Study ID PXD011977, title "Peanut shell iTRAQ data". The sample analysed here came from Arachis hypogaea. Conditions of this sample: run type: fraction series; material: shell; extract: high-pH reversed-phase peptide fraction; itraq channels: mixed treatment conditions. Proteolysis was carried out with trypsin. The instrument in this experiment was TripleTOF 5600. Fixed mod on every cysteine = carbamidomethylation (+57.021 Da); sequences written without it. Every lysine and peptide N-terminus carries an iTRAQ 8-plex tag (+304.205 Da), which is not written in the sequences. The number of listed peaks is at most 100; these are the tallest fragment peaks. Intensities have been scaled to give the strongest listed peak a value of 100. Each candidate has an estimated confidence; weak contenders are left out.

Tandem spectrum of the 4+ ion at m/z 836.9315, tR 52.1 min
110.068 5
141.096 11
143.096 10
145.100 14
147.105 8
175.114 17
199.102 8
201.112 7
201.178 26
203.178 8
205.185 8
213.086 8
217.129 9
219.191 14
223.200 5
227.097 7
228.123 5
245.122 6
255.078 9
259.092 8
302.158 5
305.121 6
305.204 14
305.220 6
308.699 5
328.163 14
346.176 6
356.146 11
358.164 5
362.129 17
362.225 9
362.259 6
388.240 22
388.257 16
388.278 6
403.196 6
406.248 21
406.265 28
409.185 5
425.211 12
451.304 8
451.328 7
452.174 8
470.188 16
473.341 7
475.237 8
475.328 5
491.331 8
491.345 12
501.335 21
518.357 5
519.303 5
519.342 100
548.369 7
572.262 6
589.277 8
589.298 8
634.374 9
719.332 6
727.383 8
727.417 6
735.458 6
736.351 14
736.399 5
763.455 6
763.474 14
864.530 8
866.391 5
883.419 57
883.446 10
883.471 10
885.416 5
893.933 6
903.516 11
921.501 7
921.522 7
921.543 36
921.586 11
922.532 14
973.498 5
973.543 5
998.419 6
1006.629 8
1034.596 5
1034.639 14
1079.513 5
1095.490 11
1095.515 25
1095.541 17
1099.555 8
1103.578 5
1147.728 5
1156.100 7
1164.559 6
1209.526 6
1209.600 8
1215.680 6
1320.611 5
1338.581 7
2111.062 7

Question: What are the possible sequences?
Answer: TLPFTGILSNKPEENPDFFNWNR - 99%

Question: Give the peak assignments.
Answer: 475.237 (y(3)) | 589.277 (y(4)) | 736.351 (y(5)) | 883.419 (y(6)) | 1095.490 (y(8)) | 1209.526 (y(9)) | 1338.581 (y(10)) | 2111.062 (y(14)) | 406.265 (b(1)) | 519.342 (b(2)) | 763.474 (b(4)) | 864.530 (b(5)) | 921.543 (b(6)) | 1034.639 (b(7)) | 572.262 (y(4)-NH3) | 719.332 (y(5)-NH3) | 866.391 (y(6)-NH3) | 501.335 (b(2)-H2O) | 903.516 (b(6)-H2O) | 491.345 (a(2)) | 328.163 (internal PFT-H2O) | 346.176 (internal PFT) | 356.146 (internal PEE) | 403.196 (internal PFTG) | 409.185 (internal FFN) | 470.188 (internal PEEN)

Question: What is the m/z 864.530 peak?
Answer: The peak at m/z 864.530 is b(5): the first 5 residues (TLPFT), charge 1+.

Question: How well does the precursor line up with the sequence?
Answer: m/z (calc) = 836.9435; error = -14.4 ppm.

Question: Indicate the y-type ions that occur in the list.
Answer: y3, y4, y5, y6, y8, y9, y10 and y14.